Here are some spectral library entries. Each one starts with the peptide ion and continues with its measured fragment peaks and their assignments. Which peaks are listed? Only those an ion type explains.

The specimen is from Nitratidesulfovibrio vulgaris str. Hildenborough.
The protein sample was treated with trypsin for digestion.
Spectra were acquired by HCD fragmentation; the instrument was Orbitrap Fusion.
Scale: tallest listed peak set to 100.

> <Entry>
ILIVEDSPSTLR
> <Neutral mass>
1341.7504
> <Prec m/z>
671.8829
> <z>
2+
n	m/z (Th)	I	assignment
1	175.120	7	y1+
2	185.165	21	int IV-CO
3	199.181	60	a2+
4	213.161	6	int IV
5	227.177	87	b2+
6	340.261	26	b3+
7	573.338	19	y5+
8	660.371	49	y6+
9	775.397	34	y7+
10	886.435	6	y8-H2O+
11	904.440	87	y8+
12	1003.508	100	y9+
13	1116.594	70	y10+
//
Probability: 0.99

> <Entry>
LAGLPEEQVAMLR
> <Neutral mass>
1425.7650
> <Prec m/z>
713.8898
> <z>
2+
n	m/z (Th)	I	assignment
1	157.134	5	a2+
2	175.120	3	y1+
3	185.129	12	b2+
4	199.109	3	int PE-CO
5	214.155	1	a3+
6	227.104	4	int PE
7	242.151	42	b3+
8	288.204	1	y2+
9	327.240	23	a4+
10	355.236	3	b4+
11	356.147	2	int PEE
12	419.245	1	y3+
13	484.206	2	int PEEQ
14	490.283	5	y4+
15	527.774	1	y9-H2O++
16	536.779	25	y9++
17	583.277	3	int PEEQV
18	589.352	5	y5+
19	717.409	5	y6+
20	846.454	10	y7+
21	975.494	7	y8+
22	1055.524	1	y9-NH3+
23	1072.550	100	y9+
24	1242.655	6	y11+
//
Probability: 0.99